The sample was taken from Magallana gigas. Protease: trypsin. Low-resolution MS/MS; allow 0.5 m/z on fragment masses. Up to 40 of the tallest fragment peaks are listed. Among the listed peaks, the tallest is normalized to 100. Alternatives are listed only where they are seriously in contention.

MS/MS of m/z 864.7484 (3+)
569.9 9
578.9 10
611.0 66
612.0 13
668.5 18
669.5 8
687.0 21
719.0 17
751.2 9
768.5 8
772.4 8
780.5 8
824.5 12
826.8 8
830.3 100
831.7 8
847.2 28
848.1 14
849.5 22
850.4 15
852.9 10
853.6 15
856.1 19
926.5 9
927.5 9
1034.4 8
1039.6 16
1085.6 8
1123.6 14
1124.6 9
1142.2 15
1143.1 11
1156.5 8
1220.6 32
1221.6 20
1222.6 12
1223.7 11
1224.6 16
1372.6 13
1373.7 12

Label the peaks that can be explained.
849.5 (y7+), 1220.6 (y10+), 611.0 (y10++), 668.5 (y11++), 719.0 (y12++), 768.5 (y13++), 1156.5 (b11+), 578.9 (b11++), 1372.6 (b13+), 687.0 (b13++), 1085.6 (b20++), 1142.2 (b21++), 569.9 (b11-H2O++), 1123.6 (y9+ or y20++), 850.4 (y7+ isotope), 1221.6 (y10+ isotope), 1373.7 (b13+ isotope)

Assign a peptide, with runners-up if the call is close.
EGC[Carbamidomethyl]DSGKPILVTDPNC[Carbamidomethyl]PESLIYK (99%)

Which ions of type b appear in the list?
b11, b13, b20 and b21.

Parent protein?
Iron-sulfur cluster transfer protein NUBPL (A0A8W8KN89), residues 269 to 291; the same sequence is also encoded elsewhere (other genes: 1).

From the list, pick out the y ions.
y7, y10, y11, y12 and y13.

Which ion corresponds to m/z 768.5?
It is y13++ at m/z 768.5: the last 13 residues (VTDPNCPESLIYK), charge 2+.